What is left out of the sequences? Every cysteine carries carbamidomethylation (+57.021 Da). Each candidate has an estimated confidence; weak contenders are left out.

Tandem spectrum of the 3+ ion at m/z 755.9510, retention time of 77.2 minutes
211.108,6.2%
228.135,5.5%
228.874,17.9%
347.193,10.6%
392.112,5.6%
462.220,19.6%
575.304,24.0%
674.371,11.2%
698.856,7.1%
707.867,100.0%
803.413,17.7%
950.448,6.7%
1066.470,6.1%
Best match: VQS[+79.9663]DGDENM[+15.9949]EDM[+15.9949]EVIDAEK
ID confidence: 0.90
Modifications: phosphorylation on S3, oxidation on M9 and oxidation on M12
Formula: C85H137N22O44PS2
Matched intensity: 45%
From protein: C-terminal-binding protein 1 (ctbp-1, Q20595)
Protein positions: 674-692
Species: Caenorhabditis elegans
Neutral mass: 2264.831 Da
Ions assigned:
| m/z | ion |
|---|---|
| 347.19 | y3+ |
| 462.22 | y4+ |
| 575.30 | y5+ |
| 674.37 | y6+ |
| 803.41 | y7+ |
| 950.45 | y8+ |
| 228.14 | b2+ |
| 211.11 | b2-NH3+ |
| 392.11 | internal M[+15.9949]ED |

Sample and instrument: The sample derives from Caenorhabditis elegans. Young adult worms sonicated in PTS buffer; biotinylated proteins enriched on streptavidin agarose; reduced, alkylated, trypsin digested, detergent removed, C18 desalted. Conditions of this sample: material: whole animals, neuronal proteins labelled by TurboID; genotype: pan-neuronal pkc-1(A160E) gain of function; pan-neuronal TurboID; time: young adult; extract: streptavidin-enriched proteins, phosphopeptides. Proteolytic enzyme: trypsin. Recorded with HCD fragmentation (instrument: Q Exactive HF).